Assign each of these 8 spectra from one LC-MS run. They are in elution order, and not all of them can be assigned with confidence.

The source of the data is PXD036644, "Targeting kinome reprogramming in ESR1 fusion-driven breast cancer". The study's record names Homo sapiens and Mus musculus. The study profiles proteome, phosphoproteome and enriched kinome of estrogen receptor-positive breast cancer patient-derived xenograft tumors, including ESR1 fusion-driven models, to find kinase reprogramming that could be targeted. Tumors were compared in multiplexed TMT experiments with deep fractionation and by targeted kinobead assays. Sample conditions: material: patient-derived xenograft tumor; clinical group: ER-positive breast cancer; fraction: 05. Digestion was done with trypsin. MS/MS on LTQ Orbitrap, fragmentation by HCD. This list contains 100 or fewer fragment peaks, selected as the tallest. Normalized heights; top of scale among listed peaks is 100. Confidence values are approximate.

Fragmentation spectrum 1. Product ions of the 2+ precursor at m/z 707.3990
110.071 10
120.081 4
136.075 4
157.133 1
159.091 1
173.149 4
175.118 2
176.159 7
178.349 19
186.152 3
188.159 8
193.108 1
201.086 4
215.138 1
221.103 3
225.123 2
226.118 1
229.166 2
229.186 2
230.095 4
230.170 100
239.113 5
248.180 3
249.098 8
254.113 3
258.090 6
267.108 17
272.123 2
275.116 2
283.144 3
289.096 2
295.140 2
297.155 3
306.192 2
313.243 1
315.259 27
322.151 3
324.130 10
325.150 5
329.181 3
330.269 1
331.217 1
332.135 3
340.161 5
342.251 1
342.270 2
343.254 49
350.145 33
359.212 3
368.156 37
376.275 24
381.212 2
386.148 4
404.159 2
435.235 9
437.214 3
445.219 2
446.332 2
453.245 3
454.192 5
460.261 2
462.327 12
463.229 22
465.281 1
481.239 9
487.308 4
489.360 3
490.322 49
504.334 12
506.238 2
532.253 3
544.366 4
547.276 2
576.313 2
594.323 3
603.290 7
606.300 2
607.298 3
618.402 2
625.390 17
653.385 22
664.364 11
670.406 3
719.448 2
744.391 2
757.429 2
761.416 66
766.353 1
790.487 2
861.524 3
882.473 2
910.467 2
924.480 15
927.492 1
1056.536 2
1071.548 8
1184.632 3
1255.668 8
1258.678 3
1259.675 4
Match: [TMT6plex]-LFYPC[Carbamidomethyl]QK[TMT6plex]
Est. probability: 0.99
Matched intensity: 56%
Observed mass: 1412.783 Da
Labelled peaks:
y1 376.275
y2 504.334
y3 664.364
y4 761.416
y4^2+ 381.212
y5 924.480
y6 1071.548
b1 343.254
b2 490.322
b3 653.385
b5 910.467
y2-NH3 487.308
y4-NH3 744.391
a1 315.259
a2 462.327
a3 625.390
a5 882.473
internal PC[Carbamidomethyl]-CO 230.095
internal PC[Carbamidomethyl] 258.090
internal C[Carbamidomethyl]Q 289.096
internal PC[Carbamidomethyl]Q 386.148
immonium F 120.081
immonium Y 136.075
cleaved tag 230.170

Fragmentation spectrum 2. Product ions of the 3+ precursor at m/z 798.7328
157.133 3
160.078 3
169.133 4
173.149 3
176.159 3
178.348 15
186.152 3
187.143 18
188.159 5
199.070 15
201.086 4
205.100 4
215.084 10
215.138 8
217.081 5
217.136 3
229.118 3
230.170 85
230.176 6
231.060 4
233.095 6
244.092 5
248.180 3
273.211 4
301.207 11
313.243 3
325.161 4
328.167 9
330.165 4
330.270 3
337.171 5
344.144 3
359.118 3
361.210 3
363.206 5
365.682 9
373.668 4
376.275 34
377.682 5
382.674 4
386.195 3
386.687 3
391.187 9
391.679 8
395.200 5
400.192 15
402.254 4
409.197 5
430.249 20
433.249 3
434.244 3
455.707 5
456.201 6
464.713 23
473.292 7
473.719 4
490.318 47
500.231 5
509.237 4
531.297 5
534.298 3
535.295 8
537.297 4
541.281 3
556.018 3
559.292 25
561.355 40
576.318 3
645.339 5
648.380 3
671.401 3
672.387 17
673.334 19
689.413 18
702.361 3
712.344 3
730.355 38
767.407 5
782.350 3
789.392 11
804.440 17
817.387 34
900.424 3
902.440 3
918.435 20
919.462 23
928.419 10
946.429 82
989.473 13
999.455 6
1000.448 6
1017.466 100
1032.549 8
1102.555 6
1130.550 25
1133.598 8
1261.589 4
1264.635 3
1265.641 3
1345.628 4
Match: [TMT6plex]-AEENGSEALMTLDDQANK[TMT6plex]
Est. probability: 0.99
Matched intensity: 78%
Observed mass: 2393.177 Da
Labelled peaks:
y1 376.275
y2 490.318
y3 561.355
y4 689.413
y5 804.440
y6 919.462
y7 1032.549
y8 1133.598
y9 1264.635
b1 301.207
b2 430.249
b3 559.292
b4 673.334
b5 730.355
b6 817.387
b7 946.429
b8 1017.466
b9 1130.550
b10 1261.589
y2-NH3 473.292
y4-H2O 671.401
y4-NH3 672.387
y6-NH3 902.440
b3-H2O 541.281
b5-H2O 712.344
b7-H2O 928.419
b8-H2O 999.455
b8-NH3 1000.448
a1 273.211
a2 402.254
a3 531.297
a4 645.339
a5 702.361
a6 789.392
a7 918.435
a8 989.473
a9 1102.555
internal TL-CO 187.143
internal SE-H2O 199.070
internal EA 201.086
internal MT-CO 205.100
internal MT-H2O 215.084
internal TL 215.138
internal SE 217.081
internal LD 229.118
internal DD 231.060
internal MT 233.095
internal EN 244.092
internal TLD 330.165
internal LDD 344.144
internal DDQ 359.118
cleaved tag 230.170
y9 M+1 1265.641

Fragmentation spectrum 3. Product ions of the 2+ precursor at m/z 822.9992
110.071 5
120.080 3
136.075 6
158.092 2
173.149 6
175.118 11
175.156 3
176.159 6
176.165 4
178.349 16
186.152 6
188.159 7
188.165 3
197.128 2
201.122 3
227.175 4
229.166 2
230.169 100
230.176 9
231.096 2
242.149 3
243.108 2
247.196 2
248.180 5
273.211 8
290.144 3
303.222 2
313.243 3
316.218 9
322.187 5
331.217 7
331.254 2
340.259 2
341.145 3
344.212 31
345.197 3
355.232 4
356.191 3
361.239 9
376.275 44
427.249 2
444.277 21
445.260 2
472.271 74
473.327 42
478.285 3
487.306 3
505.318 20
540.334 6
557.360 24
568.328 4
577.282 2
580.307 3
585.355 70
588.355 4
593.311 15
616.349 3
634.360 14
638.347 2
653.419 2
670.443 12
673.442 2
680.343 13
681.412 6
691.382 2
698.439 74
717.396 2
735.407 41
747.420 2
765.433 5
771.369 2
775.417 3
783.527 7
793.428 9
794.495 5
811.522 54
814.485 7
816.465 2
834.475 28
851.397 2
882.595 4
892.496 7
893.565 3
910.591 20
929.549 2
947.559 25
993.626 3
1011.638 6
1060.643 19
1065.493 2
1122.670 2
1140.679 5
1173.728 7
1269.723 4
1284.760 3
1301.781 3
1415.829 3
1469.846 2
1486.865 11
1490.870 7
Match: [TMT6plex]-NQLLLVTEEK[TMT6plex]
Est. probability: 0.99
Matched intensity: 72%
Observed mass: 1643.984 Da
Labelled peaks:
y1 376.275
y2 505.318
y3 634.360
y4 735.407
y5 834.475
y6 947.559
y7 1060.643
y8 1173.728
y9 1301.781
b1 344.212
b2 472.271
b3 585.355
b4 698.439
b5 811.522
b6 910.591
b7 1011.638
b8 1140.679
b9 1269.723
y2-H2O 487.306
y3-H2O 616.349
y4-H2O 717.396
y5-H2O 816.465
y6-H2O 929.549
y9-NH3 1284.760
b3-NH3 568.328
b4-NH3 681.412
b5-NH3 794.495
b6-NH3 893.565
b7-H2O 993.626
b8-H2O 1122.670
a1 316.218
a2 444.277
a3 557.360
a4 670.443
a5 783.527
a6 882.595
parent-NH3^2+ 814.485
internal VT 201.122
internal LL 227.175
internal TE 231.096
internal QL 242.149
internal LLL 340.259
internal QLL 355.232
cleaved tag 230.169

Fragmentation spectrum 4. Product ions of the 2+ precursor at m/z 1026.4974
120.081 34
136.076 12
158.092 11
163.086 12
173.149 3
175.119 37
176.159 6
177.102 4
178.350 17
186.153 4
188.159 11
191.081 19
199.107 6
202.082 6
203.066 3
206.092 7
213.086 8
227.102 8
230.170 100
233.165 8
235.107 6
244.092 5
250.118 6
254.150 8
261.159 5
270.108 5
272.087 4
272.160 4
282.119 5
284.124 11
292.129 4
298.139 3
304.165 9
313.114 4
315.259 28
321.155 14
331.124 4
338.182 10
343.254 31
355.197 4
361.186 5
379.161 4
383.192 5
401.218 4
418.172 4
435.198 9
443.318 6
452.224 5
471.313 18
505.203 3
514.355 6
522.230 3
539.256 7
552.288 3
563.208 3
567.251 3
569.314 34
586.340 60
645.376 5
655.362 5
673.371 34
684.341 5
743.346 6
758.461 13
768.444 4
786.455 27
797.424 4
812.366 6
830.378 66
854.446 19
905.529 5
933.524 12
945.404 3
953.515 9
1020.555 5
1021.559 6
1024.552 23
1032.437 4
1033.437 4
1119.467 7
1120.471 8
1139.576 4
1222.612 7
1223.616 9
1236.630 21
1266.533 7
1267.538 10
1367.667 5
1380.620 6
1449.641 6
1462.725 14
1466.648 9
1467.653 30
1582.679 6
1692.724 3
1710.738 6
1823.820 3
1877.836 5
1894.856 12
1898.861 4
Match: [TMT6plex]-LQDSLFSSDSGFSNYR
Est. probability: 0.99
Matched intensity: 66%
Observed mass: 2050.980 Da
Labelled peaks:
y1 175.119
y2 338.182
y3 452.224
y4 539.256
y6 743.346
y7 830.378
y8 945.404
y9 1032.437
y10 1119.467
y11 1266.533
y13 1466.648
b1 343.254
b2 471.313
b3 586.340
b4 673.371
b5 786.455
b6 933.524
b7 1020.555
b9 1222.612
y1-NH3 158.092
y2-NH3 321.155
y3-NH3 435.198
y4-NH3 522.230
y7-H2O 812.366
y15-NH3 1692.724
b3-NH3 569.314
b4-H2O 655.362
b5-H2O 768.444
a1 315.259
a2 443.318
a4 645.376
a5 758.461
a6 905.529
internal SN 202.082
internal DS 203.066
internal LF-CO 233.165
internal FS 235.107
internal QD 244.092
internal LF 261.159
internal SGF 292.129
internal QDS-H2O 313.114
internal QDS 331.124
internal SGFS 379.161
immonium F 120.081
immonium Y 136.076
cleaved tag 230.170
b7 M+1 1021.559
y9 M+1 1033.437
y10 M+1 1120.471
b9 M+1 1223.616
y11 M+1 1267.538

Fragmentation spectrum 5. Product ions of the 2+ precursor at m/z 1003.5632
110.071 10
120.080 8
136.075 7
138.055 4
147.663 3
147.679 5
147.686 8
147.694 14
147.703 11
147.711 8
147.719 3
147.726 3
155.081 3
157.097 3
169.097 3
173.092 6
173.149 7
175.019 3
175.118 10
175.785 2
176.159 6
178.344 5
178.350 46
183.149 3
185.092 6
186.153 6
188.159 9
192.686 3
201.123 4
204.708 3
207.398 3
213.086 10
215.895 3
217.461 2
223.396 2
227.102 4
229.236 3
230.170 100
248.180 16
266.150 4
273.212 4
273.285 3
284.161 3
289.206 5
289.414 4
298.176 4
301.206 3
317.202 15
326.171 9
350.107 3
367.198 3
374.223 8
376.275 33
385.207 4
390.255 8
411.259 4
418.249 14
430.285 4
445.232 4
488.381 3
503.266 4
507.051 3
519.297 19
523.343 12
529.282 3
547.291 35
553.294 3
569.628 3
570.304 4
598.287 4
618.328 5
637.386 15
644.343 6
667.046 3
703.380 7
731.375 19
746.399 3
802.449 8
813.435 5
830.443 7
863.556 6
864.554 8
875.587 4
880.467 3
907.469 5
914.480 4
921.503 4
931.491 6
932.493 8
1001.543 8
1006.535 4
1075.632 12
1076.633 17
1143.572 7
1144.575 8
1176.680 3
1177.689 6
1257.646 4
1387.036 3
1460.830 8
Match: [TMT6plex]-STEPSVTPDLLNFK[TMT6plex]
Est. probability: 0.99
Matched intensity: 48%
Observed mass: 2005.112 Da
Labelled peaks:
y1 376.275
y2 523.343
y3 637.386
y5 863.556
y7 1075.632
y8 1176.680
b1 317.202
b2 418.249
b3 547.291
b4 644.343
b5 731.375
b6 830.443
b7 931.491
b9 1143.572
b3-H2O 529.282
a1 289.206
a2 390.255
a3 519.297
a5 703.380
a6 802.449
internal PSV-H2O 266.150
internal PSV 284.161
internal VTP 298.176
internal PDL 326.171
internal PSVT 385.207
internal PDLLN 553.294
immonium F 120.080
cleaved tag 230.170
b9 M+1 1144.575

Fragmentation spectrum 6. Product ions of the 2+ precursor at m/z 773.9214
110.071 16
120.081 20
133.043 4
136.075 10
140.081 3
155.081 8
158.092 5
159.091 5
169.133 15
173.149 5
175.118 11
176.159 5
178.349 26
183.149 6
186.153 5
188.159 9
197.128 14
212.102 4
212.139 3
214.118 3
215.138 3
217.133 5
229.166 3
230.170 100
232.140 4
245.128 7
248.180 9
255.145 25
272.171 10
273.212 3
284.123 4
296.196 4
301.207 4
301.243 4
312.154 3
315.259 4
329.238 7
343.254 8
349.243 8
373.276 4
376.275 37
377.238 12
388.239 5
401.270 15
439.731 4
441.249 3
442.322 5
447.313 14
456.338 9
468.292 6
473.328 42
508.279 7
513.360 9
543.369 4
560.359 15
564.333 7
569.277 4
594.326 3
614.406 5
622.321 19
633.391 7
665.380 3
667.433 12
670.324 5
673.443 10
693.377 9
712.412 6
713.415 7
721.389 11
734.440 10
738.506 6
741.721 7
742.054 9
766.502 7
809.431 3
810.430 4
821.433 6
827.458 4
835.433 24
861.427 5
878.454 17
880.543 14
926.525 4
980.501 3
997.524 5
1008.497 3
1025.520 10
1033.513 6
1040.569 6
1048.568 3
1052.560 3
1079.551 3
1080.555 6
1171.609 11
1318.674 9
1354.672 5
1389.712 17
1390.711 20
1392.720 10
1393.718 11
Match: [TMT6plex]-FMNVNPFPVPR
Est. probability: 0.99
Matched intensity: 29%
Observed mass: 1545.828 Da
Labelled peaks:
y1 175.118
y2 272.171
y4 468.292
y6 712.412
b1 377.238
b2 508.279
b3 622.321
b4 721.389
b5 835.433
b7 1079.551
y1-NH3 158.092
y2-NH3 255.145
y7-NH3 809.431
a1 349.243
a3 594.326
immonium F 120.081
cleaved tag 230.170

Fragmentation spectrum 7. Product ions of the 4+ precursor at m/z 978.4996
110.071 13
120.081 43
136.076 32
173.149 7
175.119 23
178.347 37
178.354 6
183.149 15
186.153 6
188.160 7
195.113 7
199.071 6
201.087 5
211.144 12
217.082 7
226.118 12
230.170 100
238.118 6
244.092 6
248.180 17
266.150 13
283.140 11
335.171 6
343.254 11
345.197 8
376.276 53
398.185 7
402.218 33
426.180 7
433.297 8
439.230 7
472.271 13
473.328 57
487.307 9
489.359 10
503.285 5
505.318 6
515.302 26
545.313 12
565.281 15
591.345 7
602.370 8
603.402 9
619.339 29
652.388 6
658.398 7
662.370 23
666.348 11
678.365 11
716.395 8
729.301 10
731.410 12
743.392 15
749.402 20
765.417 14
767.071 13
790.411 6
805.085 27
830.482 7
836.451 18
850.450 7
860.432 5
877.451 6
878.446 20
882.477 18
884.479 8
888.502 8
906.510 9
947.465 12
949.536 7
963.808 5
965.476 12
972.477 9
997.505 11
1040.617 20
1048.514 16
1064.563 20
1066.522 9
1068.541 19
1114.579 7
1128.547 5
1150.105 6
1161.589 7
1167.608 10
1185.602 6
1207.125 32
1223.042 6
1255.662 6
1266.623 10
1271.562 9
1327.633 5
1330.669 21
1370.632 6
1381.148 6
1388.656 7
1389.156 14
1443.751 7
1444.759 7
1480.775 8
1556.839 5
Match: [TMT6plex]-DGIFSESTFNSPQGVAIM[Oxidation]NNIIYVADTENHLIR
Est. probability: 0.90
Matched intensity: 39%
Observed mass: 3909.969 Da
Labelled peaks:
y1 175.119
y5 652.388
y7 882.477
y8 997.505
y9 1068.541
y10 1167.608
y11 1330.669
y12 1443.751
y13 1556.839
b1 345.197
b2 402.218
b3 515.302
b4 662.370
b5 749.402
b6 878.446
b7 965.476
b8 1066.522
b10 1327.633
b6-H2O 860.432
b7-H2O 947.465
b8-H2O 1048.514
a3 487.307
a6 850.450
internal PQG 283.140
immonium H 110.071
immonium F 120.081
immonium Y 136.076
cleaved tag 230.170
y12 M+1 1444.759

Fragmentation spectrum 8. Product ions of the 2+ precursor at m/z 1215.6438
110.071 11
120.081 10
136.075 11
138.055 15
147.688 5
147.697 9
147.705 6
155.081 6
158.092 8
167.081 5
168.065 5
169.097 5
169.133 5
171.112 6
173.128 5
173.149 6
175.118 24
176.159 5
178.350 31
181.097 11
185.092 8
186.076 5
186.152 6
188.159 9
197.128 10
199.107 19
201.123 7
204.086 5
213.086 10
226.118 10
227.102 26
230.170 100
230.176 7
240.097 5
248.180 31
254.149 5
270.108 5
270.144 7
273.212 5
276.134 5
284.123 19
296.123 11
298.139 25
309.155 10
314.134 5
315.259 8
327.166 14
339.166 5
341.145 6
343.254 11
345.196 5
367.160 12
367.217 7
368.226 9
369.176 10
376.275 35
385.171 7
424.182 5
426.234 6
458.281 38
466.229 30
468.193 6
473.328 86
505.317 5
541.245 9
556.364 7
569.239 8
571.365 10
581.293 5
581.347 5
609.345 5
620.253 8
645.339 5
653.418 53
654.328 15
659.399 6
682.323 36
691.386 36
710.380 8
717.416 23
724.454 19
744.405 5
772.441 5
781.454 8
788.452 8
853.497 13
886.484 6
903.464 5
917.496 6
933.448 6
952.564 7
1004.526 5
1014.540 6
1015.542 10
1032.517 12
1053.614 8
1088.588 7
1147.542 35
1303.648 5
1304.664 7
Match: [TMT6plex]-IDLSNNQISELAPDAFQGLR
Est. probability: 0.45
Competing matches: [TMT6plex]-LDLSNNQISELAPDAFQGLR - 0.45
Observed mass: 2429.273 Da
Labelled peaks under the best match:
y1 175.118
y6 691.386
y8 903.464
b1 343.254
b2 458.281
b3 571.365
b5 772.441
b6 886.484
b7 1014.540
y1-NH3 158.092
a1 315.259
immonium F 120.081
cleaved tag 230.170